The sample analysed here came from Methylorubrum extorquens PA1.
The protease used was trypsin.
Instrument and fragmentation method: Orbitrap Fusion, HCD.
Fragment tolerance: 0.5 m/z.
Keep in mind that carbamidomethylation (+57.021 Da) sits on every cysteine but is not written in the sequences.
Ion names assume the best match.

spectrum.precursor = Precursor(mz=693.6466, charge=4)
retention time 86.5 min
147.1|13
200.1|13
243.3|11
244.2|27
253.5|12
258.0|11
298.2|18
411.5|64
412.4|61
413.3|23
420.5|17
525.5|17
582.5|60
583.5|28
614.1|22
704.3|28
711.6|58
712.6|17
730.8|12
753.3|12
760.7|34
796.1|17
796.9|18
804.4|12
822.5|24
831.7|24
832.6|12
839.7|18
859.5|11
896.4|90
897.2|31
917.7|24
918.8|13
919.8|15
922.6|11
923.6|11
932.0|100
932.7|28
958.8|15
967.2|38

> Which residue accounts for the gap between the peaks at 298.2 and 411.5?
A difference of 113.3 is observed; it matches leucine or isoleucine (L/I), residue mass 113.1.

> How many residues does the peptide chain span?
It has 29 residues.

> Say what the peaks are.
y(1) +K = 147.1; y(2) +P = 244.2; y(5) +LPA = 525.5; y(6) +G = 582.5; y(7) +E = 711.6; y(8) +Q = 839.7; y(8)^2 = 420.5; b(3) +LAL = 298.2; b(4) +I = 411.5; b(10) = 917.7; b(15)^2 = 704.3; b(16)^2 +L = 760.7; b(17)^2 +A = 796.1; b(18)^2 +A = 831.7; b(19)^2 +E = 896.4; b(20)^2 +A = 932.0; b(21)^2 +A = 967.2; b(20)-H2O^2 = 922.6; y(8)-NH3 or b(18)-H2O^2 = 822.5; y(6)+i = 583.5; y(7)+i = 712.6; b(10)+i = 918.8

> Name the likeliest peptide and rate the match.
LALIGHLAGAPLAAHLAAEAAQEGLPAPK (very high)